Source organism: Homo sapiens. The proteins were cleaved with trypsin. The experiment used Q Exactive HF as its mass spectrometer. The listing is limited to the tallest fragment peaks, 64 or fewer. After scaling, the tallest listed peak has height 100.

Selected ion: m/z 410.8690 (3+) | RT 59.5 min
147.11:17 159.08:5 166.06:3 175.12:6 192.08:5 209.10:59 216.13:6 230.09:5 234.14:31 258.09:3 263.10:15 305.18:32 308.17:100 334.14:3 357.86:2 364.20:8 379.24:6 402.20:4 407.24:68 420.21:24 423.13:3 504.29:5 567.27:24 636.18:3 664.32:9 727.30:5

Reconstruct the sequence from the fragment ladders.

Precursor m/z 410.8690 at 3+ works out to 1229.585 Da neutral mass.

y ladder (C-terminus first), start = water + proton (19.018):
y1 147.11: +128.09 = K
y2 234.14: +87.03 = S
y3 305.18: +71.04 = A
y4 420.21: +115.03 = D
y5 567.27: +147.06 = F
y6 727.30: +160.03 = C(+57.02)
What is left from the last y ion to MH+: 503.29 = an unresolved gap

b series, N-terminal residue first, counted from a proton (1.007):
b2 209.10: +208.09 = a gap, perhaps A + H
b3 308.17: +99.07 = V
b4 407.24: +99.07 = V
b5 504.29: +97.05 = P
b6 664.32: +160.03 = C(+57.02)

Putting the steps together: {208.09}VVPC[Carbamidomethyl]FDASK. This is not a full sequence.

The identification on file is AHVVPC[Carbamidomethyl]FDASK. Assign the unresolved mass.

208.09 = AH (calculated 208.096)
The peptide's calculated mass is 1229.586 Da.

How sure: very high, 99%
What each peak is: 308.17 b3, 407.24 b4, 209.10 b2, 305.18 y3, 234.14 y2, 567.27 y5, 420.21 y4, 147.11 y1, 263.10 internal-FD, 664.32 b6, 216.13 y2-H2O, 379.24 a4, 159.08 internal-AS, 727.30 y6, 230.09 internal-PC[Carbamidomethyl]-CO, 504.29 b5, 402.20 y4-H2O, 334.14 internal-FDA, 258.09 internal-PC[Carbamidomethyl]